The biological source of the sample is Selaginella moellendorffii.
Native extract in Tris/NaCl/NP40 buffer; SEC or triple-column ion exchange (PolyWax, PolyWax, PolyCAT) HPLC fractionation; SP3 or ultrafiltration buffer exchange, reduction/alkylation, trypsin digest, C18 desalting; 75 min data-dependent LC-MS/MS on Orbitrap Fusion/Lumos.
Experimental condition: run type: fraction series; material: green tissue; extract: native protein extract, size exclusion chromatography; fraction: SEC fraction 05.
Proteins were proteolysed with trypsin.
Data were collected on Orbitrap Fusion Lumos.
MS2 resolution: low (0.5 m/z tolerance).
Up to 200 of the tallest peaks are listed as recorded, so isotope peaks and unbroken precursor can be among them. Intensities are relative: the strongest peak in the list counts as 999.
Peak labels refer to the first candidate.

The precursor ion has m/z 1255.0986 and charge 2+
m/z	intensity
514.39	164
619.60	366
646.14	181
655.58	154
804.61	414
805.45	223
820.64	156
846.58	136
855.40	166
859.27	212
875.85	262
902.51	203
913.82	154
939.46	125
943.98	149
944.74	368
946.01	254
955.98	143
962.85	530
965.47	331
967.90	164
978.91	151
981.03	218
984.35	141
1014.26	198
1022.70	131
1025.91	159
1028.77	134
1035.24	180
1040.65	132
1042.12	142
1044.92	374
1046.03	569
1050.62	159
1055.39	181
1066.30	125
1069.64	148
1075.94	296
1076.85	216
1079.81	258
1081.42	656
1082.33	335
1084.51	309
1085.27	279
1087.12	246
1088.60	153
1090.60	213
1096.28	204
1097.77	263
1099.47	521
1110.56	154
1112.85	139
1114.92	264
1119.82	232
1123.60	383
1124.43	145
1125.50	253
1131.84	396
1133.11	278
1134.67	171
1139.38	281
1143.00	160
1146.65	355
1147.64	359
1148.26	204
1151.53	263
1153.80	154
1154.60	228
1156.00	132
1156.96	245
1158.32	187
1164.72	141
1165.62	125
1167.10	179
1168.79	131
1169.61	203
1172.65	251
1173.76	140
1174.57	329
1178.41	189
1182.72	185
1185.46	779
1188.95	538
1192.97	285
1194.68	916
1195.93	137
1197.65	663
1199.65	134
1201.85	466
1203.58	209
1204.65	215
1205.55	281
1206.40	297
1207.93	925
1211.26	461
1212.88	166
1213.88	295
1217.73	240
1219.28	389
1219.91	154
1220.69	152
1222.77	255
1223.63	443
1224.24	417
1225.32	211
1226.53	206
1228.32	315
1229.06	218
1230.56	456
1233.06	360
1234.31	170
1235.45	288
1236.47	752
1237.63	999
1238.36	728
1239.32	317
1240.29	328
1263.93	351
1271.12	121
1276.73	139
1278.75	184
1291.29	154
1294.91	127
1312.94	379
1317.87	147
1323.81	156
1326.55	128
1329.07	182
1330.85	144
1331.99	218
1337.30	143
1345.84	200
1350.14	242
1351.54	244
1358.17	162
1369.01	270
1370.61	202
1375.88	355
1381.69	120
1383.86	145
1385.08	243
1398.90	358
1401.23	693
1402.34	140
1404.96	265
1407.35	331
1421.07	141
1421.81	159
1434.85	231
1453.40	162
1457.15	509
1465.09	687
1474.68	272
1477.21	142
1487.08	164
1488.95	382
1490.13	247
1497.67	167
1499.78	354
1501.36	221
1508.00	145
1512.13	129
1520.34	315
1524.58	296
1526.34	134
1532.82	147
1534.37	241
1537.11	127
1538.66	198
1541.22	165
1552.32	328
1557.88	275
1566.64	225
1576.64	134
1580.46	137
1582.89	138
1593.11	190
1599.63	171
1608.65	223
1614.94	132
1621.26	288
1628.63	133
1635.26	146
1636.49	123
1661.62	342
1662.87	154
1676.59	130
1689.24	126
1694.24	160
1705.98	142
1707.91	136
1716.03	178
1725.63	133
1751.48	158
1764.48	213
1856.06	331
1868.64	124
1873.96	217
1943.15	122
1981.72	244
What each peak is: 619.60 y5, 804.61 y7, 962.85 y9, 1146.65 y11, 1375.88 y13, 1488.95 y14, 1197.65 y23(2+), 1134.67 b11, 1434.85 b14, 1705.98 b17, 1873.96 b19-17, 805.45 y7 M+1, 1490.13 y14 M+1
Top hit: DGSGTIDDMELQTALSAGQPFSLR, probability 0.90
Elemental formula: C105H169N29O40S | Share of listed intensity explained: 8% | Order taken from the database: G2-E10, Q12-T13, S16-A17, G18-Q19, P20-R24